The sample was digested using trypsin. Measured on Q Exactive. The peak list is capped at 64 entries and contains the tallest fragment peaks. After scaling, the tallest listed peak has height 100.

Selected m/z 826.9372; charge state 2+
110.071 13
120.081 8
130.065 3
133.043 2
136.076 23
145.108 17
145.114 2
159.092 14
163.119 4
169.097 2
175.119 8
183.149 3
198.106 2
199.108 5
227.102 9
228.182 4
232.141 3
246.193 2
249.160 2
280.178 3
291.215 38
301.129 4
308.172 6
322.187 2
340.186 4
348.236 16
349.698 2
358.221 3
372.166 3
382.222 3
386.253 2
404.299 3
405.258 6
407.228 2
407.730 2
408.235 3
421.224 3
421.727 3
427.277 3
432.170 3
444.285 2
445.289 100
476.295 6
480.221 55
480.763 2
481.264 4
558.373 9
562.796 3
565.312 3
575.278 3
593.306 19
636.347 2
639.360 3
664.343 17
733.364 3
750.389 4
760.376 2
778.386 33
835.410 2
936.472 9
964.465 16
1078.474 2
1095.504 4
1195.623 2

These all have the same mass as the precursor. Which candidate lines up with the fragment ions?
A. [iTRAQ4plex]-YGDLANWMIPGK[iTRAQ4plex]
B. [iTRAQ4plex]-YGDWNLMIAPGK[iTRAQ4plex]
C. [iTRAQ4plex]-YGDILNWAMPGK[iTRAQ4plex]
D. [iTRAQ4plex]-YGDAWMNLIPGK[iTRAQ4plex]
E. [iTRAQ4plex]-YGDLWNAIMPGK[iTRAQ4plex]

A - [iTRAQ4plex]-YGDLANWMIPGK[iTRAQ4plex]. A count of matched b and y ions gives 11 for A, 5 for B, 6 for C, 7 for D and 7 for E.

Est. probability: 99%
Matched peaks:
136.076 → imm. Y
145.108 → intact tag
159.092 → imm. W
280.178 → a1
291.215 → y1
301.129 → internal-NW
308.172 → b1
348.236 → y2
372.166 → internal-ANW
427.277 → y3-H2O
432.170 → internal-NWM
445.289 → y3
480.221 → b3
558.373 → y4
565.312 → a4
593.306 → b4
636.347 → a5
664.343 → b5
750.389 → a6
760.376 → b6-H2O
778.386 → b6
936.472 → a7
964.465 → b7
1078.474 → b8-NH3
1095.504 → b8